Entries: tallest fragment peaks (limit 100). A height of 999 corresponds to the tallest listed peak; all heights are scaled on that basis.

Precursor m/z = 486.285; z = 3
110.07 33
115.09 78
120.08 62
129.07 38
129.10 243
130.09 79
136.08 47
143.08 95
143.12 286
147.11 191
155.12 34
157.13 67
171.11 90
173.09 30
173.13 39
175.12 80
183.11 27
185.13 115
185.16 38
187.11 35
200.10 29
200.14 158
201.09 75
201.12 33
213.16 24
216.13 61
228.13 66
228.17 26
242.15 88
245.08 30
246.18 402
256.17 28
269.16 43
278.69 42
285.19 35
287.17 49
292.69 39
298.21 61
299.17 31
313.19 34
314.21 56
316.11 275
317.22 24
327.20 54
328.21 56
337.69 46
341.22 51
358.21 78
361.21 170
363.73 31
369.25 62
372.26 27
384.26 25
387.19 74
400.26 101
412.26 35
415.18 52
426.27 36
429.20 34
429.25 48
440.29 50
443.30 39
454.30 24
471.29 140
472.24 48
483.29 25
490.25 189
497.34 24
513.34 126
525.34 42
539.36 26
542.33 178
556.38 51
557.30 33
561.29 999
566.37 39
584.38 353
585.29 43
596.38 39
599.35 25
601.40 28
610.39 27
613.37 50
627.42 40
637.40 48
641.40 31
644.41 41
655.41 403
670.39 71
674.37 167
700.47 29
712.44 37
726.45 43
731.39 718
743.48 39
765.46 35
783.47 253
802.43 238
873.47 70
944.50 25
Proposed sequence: SKAILAAAGIAEN[Deamidated]VK
Est. probability: 99%
Modifications: deamidation on N13
Monoisotopic mass: 1455.8297 Da
Share of listed intensity explained: 77%
Bonds covered: 13 of 14
Precursor neutral mass: 1455.833 Da
Residues the ladder does not order: S1-K2
Peak labels: int(AA-CO) at 115.09 | int(AG) at 129.07 | y1-H2O at 129.10 | y1-NH3 at 130.09 | int(AA) at 143.08 | int(GI-CO) at 143.12 | y1 at 147.11 | int(AI-CO) at 157.13 | int(GI) at 171.11 | int(AE-CO) at 173.09 | int(AI) at 185.13 | int(AAG) at 200.10 | int(KA) at 200.14 | int(AE) at 201.09 | b2 at 216.13 | y2-H2O at 228.17 | int(AGI) at 242.15 | int(EN[Deamidated]) at 245.08 | y2 at 246.18 | int(LAA) at 256.17 | b3-H2O at 269.16 | b3 at 287.17 | b6++ at 292.69 | int(AIL) at 298.21 | int(AAGI) at 313.19 | int(AEN[Deamidated]) at 316.11 | int(LAAA) at 327.20 | b7++ at 328.21 | y6++ at 337.69 | y3 at 361.21 | b8++ at 363.73 | int(AILA) at 369.25 | a4 at 372.26 | b4 at 400.26 | int(AEN[Deamidated]V) at 415.18 | int(IAEN[Deamidated]) at 429.20 | y4-H2O at 472.24 | y4 at 490.25 | b5 at 513.34 | a6 at 556.38 | y5 at 561.29 | b6-H2O at 566.37 | b6 at 584.38 | a7 at 627.42 | b7-H2O at 637.40 | b7 at 655.41 | y6 at 674.37 | b8 at 726.45 | y7 at 731.39 | b9-H2O at 765.46 | b9 at 783.47 | y8 at 802.43 | y9 at 873.47 | y10 at 944.50

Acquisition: Digestion of the proteins employed trypsin. Instrument used: Q Exactive HF. Fragmentation used: HCD.